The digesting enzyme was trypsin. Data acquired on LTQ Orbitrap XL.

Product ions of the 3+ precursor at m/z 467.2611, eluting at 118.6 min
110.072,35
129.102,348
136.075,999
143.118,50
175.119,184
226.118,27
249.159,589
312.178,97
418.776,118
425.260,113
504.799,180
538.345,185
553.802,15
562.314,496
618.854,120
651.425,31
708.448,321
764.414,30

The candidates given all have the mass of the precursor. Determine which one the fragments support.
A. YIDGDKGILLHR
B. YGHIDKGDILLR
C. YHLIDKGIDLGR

A, namely YIDGDKGILLHR. How many b and y ions match? 10 for A, 2 for B and 2 for C.

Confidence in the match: confident
Peak labels: 175.119 y1, 312.178 y2, 425.260 y3, 538.345 y4, 651.425 y5, 708.448 y6, 418.776 y7^2, 504.799 y9^2, 562.314 y10^2, 618.854 y11^2, 553.802 y10-NH3^2, 249.159 a2, 110.072 H immonium, 136.075 Y immonium